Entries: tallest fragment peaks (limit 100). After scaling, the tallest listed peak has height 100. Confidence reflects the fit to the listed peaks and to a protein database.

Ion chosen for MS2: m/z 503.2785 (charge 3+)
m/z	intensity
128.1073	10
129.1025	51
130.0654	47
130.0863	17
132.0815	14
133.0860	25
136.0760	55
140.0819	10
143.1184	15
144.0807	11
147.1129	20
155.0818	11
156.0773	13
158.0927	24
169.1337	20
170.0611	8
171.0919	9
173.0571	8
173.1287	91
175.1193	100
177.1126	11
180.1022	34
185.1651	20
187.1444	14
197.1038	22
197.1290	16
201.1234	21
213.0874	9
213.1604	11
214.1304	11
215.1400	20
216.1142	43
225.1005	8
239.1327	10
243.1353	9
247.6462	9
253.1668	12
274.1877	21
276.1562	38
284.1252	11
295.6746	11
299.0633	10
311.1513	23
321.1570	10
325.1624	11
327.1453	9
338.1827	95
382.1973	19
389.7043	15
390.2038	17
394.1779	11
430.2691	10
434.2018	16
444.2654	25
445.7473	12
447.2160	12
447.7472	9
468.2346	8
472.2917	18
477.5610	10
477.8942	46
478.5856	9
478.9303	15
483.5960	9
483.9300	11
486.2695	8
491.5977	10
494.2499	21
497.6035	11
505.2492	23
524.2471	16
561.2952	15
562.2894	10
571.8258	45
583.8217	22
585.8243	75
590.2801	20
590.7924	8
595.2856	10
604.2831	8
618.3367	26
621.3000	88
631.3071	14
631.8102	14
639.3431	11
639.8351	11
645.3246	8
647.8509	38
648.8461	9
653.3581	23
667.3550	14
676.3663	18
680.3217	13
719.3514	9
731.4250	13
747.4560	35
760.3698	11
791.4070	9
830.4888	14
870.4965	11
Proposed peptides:
* GRQYLLRPGEYR | 99%
PTMs: none; Calculated monoisotopic mass: 1506.8055 Da; Error: +5.4 ppm; Explained intensity: 37%; Backbone bonds with an ion: 9 of 11; Taxon: Homo sapiens
Fragment matches: y1 (175.1193) | y2 (338.1827) | y4 (524.2471) | y5 (621.3000) | y5^2 (311.1513) | y7^2 (445.7473) | y9^2 (583.8217) | y10^2 (647.8509) | b2 (214.1304) | b4 (505.2492) | b5 (618.3367) | b6 (731.4250) | b7^2 (444.2654) | b10^2 (585.8243) | b11^2 (667.3550) | y1-NH3 (158.0927) | y2-NH3 (321.1570) | y6-NH3 (760.3698) | y10-NH3^2 (639.3431) | b2-NH3 (197.1038) | b3-NH3 (325.1624) | b7-NH3 (870.4965) | precursor-NH3^3 (497.6035) | int. PGE (284.1252) | immonium Y (136.0760)

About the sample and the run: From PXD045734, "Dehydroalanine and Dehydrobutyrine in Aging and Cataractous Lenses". The sample originates from Homo sapiens. Sample conditions: material: lens fiber cells; extract: urea-insoluble fraction; lens region: inner nucleus. The proteins were cleaved with trypsin. Instrument and fragmentation method: Q Exactive, HCD.